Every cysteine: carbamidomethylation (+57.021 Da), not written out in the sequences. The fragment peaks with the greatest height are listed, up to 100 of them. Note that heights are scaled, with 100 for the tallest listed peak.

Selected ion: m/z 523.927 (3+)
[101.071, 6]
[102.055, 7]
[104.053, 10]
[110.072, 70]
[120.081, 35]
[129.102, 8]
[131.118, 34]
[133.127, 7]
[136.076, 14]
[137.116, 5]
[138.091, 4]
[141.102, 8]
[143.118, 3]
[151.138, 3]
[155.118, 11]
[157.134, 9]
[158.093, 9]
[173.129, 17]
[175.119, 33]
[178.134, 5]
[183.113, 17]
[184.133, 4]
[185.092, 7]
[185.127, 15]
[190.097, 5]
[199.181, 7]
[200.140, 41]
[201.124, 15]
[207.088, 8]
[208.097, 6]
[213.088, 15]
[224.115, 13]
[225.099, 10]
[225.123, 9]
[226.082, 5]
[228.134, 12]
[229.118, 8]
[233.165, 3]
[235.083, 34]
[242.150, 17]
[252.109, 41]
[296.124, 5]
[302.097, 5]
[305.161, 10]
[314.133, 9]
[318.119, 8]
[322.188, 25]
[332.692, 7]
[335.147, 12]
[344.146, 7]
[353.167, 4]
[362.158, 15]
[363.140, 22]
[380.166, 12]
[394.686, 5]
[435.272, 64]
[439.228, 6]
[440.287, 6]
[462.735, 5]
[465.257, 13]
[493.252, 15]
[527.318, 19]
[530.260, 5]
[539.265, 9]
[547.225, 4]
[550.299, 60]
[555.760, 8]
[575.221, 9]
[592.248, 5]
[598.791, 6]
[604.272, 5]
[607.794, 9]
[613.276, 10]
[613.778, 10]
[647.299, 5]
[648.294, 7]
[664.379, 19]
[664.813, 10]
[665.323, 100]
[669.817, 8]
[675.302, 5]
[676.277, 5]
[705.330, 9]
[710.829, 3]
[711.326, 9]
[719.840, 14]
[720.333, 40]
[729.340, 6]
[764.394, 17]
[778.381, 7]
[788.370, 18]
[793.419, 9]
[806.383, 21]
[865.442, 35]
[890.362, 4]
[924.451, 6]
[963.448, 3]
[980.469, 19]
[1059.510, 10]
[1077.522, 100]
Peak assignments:
* 175.119 = y1+
* 322.188 = y2+
* 435.272 = y3+
* 550.299 = y4+
* 665.323 = y5+
* 764.394 = y6+
* 865.442 = y7+
* 980.469 = y8+
* 1077.522 = y9+
* 539.265 = y9++
* 607.794 = y10++
* 664.813 = y11++
* 242.150 = b2+
* 493.252 = b4+
* 705.330 = b6+
* 353.167 = b6++
* 806.383 = b7+
* 158.093 = y1-NH3+
* 305.161 = y2-NH3+
* 648.294 = y5-NH3+
* 963.448 = y8-NH3+
* 1059.510 = y9-H2O+
* 530.260 = y9-H2O++
* 598.791 = y10-H2O++
* 719.840 = y12-H2O++
* 720.333 = y12-NH3++
* 225.123 = b2-NH3+
* 788.370 = b7-H2O+
* 394.686 = b7-H2O++
* 465.257 = a4+
* 778.381 = a7+
* 173.129 = int TV-CO
* 183.113 = int TV-H2O
* 185.092 = int PD-CO
* 201.124 = int TV
* 213.088 = int PD
* 224.115 = int NH-CO
* 229.118 = int DL
* 252.109 = int NH
* 296.124 = int PDT-H2O
* 314.133 = int PDT
* 344.146 = int DDL
* 380.166 = int QNH
* 101.071 = immonium Q
* 110.072 = immonium H
* 120.081 = immonium F
Rank 1: LQNHPDTVDDLFR
Probability correct: 0.99
Mods: none | Chemical formula: C68H104N20O23 | Calculated mass: 1568.7583 Da | Intensity explained: 66% | Protein: Transportin-3 (TNPO3, Q9Y5L0) | Residues: 742-754 | Observed mass: 1568.759 Da | Order not fixed by the main ion series: L1-Q2

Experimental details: Species sampled: Homo sapiens. The sample: material: cultured cells; method: SILAC triplex (light, medium, heavy), Q Exactive HCD DDA; mixed cell types: embryonic stem cells, embryonic stem cell-derived MSC, bone marrow-derived MSC; extract: cytosolic protein fraction; fraction: 2. Precursor fragmentation: HCD.